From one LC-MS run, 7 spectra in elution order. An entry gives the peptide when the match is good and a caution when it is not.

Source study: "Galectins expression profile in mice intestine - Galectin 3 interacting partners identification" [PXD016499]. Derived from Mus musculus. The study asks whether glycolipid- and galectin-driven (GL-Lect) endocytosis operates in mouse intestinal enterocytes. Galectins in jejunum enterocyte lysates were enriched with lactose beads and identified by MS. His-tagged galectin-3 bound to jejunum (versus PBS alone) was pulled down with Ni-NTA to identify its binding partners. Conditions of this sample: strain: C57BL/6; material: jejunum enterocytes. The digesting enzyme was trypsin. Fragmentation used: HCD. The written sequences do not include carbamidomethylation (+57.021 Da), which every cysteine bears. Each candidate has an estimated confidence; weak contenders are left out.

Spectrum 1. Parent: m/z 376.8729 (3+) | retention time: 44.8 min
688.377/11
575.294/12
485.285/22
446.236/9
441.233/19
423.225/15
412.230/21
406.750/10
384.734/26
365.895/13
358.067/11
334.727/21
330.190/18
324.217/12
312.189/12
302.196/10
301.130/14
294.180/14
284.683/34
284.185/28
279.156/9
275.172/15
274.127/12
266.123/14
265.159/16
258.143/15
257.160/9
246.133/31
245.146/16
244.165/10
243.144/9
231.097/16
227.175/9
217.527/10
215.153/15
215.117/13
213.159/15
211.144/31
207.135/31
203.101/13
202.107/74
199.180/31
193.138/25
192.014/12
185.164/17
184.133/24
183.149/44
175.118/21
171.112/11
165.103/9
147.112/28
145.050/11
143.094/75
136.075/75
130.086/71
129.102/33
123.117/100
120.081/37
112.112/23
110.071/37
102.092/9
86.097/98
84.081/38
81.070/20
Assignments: 147.112 y1 +K, 275.172 y2 +Q, 412.230 y3 +H, 575.294 y4 +Y, 688.377 y5 +L, 211.144 b2 +[+26.0157]-LA, 312.189 b3 +T, 441.233 b4 +E, 129.102 y1-H2O, 130.086 y1-NH3, 257.160 y2-H2O, 258.143 y2-NH3, 294.180 b3-H2O, 423.225 b4-H2O, 112.112 a1, 183.149 a2, 84.081 Imm-K-NH3, 86.097 Imm-L/I, 110.071 Imm-H, 136.075 Imm-Y
Match: [+26.0157]-LATELYHQK (confidence 85%)
Mods: an acetaldehyde adduct on the N-terminus; Precursor mass error: -0.6 ppm; Intensity explained: 40%; Backbone bonds with an ion: 7 of 8

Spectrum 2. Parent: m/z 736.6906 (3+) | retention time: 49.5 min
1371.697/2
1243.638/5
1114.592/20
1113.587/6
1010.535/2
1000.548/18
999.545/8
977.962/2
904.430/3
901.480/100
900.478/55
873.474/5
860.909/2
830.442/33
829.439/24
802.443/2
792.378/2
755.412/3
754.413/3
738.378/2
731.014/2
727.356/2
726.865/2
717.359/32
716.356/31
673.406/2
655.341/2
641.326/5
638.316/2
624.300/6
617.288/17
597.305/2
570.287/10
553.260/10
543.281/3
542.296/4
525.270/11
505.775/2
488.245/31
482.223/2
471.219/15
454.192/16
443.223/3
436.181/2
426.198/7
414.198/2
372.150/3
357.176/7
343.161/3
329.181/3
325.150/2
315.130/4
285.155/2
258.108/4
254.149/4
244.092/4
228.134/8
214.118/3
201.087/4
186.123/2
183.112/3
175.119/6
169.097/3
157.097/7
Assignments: 175.119 y1 +R, 673.406 y6, 802.443 y7 +E, 873.474 y8 +A, 1010.535 y9 +H, 505.775 y9++, 792.378 y14++, 860.909 y15++ +H, 904.430 y16++ +S, 977.962 y17++ +F, 254.149 b2 +[+26.0157]-LN, 488.245 b4 +FS, 471.219 b4-NH3, 731.014 p-NH3+++
Match: [+26.0157]-LNFSHGSHEYHAESIANIR (confidence 40%)

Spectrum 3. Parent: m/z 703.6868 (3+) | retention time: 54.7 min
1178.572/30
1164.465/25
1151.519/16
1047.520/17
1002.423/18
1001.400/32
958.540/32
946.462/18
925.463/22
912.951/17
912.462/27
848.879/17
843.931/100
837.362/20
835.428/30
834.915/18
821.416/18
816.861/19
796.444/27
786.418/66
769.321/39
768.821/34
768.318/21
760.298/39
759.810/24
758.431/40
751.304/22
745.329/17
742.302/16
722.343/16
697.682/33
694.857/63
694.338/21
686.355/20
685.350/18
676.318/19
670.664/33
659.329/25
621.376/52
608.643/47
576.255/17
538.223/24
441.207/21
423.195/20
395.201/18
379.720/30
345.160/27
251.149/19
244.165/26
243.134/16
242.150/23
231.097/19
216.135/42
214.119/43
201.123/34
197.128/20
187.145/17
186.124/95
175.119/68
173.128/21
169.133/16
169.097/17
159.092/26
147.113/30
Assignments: 175.119 y1 +R, 621.376 y5, 758.431 y6 +H, 379.720 y6++, 958.540 y8 +SL, 786.418 y14++, 843.931 y15++ +N[+0.9840], 912.462 y16++ +H, 608.643 y16+++, 670.664 y18+++ +GE, 423.195 b4, 538.223 b5 +N[+0.9840], 1151.519 b11, 576.255 b11++, 676.318 b13++ +SL, 834.915 y15-H2O++, 835.428 y15-NH3++, 395.201 a4, 697.682 p-H2O+++
Match: VGEHN[+0.9840]GGRDLDSLHSFVLR (confidence 90%)
Mods: deamidation on N5; Precursor mass error: -0.6 ppm; Intensity explained: 37%; Backbone bonds with an ion: 8 of 18

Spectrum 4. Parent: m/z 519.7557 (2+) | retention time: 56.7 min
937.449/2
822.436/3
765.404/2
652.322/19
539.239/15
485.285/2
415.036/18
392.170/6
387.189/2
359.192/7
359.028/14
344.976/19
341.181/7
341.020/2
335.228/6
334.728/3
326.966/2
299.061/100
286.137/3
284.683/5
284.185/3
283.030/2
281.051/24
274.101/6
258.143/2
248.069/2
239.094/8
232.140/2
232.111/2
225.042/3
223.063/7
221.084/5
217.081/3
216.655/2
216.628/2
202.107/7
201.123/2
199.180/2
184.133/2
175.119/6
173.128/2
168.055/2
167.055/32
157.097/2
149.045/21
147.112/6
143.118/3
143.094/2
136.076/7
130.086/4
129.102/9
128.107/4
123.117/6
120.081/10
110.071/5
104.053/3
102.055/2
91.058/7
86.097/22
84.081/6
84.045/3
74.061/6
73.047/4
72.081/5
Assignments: 175.119 y1 +R, 232.140 y2 +G, 392.170 y3 +C, 539.239 y4 +F, 652.322 y5 +L, 765.404 y6 +I, 822.436 y7 +G, 937.449 y8 +N[+0.9840], 217.081 b2 +TN[+0.9840], 274.101 b3 +G, 387.189 b4 +I, 74.061 a1, 359.192 a4, 286.137 internal-N[+0.9840]GI, 86.097 Imm-L/I, 120.081 Imm-F
Match: TN[+0.9840]GILFCGR (confidence 99%)
Mods: deamidation on N2; Precursor mass error: +0.4 ppm; Intensity explained: 23%; Backbone bonds with an ion: 8 of 8

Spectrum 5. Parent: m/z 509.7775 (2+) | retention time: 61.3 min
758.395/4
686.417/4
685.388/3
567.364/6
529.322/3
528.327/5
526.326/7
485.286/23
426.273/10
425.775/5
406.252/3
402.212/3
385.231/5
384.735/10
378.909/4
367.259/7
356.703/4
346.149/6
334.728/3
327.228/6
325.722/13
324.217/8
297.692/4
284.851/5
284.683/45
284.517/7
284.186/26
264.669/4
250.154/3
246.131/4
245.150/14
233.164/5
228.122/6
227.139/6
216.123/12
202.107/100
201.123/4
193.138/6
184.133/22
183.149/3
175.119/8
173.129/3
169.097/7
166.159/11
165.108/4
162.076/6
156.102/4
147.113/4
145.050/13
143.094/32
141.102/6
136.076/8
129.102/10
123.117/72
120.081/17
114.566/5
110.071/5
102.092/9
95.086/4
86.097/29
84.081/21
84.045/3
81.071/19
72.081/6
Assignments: nothing assigned
Match: unassigned

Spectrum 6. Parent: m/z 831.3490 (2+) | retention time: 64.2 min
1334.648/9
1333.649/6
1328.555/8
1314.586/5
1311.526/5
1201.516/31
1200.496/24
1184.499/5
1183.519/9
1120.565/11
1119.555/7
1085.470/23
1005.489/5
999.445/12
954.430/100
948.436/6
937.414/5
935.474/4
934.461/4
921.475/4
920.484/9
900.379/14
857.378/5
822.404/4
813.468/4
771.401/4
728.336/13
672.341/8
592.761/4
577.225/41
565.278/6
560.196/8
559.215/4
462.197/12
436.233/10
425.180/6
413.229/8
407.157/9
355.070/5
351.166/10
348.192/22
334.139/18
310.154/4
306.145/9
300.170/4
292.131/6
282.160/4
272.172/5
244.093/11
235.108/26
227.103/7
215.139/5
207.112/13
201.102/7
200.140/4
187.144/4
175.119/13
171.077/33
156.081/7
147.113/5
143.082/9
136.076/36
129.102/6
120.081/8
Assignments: 175.119 y1 +R, 436.233 y3 +NF, 565.278 y4 +E, 728.336 y5 +Y, 857.378 y6 +E, 954.430 y7 +P, 1085.470 y8 +M, 1200.496 y9 +D, 1328.555 y10 +Q, 171.077 b2 +[+26.0157]-SG, 334.139 b3 +Y, 462.197 b4 +Q, 577.225 b5 +D, 1311.526 y10-NH3, 559.215 b5-H2O, 560.196 b5-NH3, 143.082 a2, 306.145 a3, 227.103 internal-PE, 244.093 internal-QD, 292.131 internal-YQ, 407.157 internal-YQD, 120.081 Imm-F, 136.076 Imm-Y
Match: [+26.0157]-SGYQDMPEYENFR (confidence 85%)
Mods: an acetaldehyde adduct on the N-terminus; Precursor mass error: +0.4 ppm; Intensity explained: 57%; Backbone bonds with an ion: 10 of 12

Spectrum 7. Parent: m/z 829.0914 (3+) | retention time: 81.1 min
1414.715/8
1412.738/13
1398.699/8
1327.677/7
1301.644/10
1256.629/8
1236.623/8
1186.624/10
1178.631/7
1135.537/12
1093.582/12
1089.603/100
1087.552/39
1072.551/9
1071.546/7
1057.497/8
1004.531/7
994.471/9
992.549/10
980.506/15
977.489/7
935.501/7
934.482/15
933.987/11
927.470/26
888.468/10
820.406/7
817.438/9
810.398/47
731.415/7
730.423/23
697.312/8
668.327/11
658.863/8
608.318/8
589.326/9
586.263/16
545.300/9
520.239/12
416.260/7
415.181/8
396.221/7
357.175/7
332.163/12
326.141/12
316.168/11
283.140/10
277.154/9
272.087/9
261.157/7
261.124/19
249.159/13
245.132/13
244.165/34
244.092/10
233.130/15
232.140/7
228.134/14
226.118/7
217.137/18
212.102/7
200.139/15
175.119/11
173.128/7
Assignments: 175.119 y1 +R, 232.140 y2 +G, 416.260 y4 +AI, 730.423 y7 +SQV, 992.549 y9 +YV, 1089.603 y10 +P, 545.300 y10++, 415.181 b4, 697.312 b7 +PQG, 810.398 b8 +I, 1135.537 b11 +PNN, 283.140 internal-PQG, 396.221 internal-PQGI, 586.263 internal-PNNLM[+15.9949]
Match: IGEDPQGIPNNLM[+15.9949]PYVSQVAIGR with an M+1 precursor (confidence 99%)
Mods: oxidation on M13; Intensity explained: 33%; Backbone bonds with an ion: 10 of 22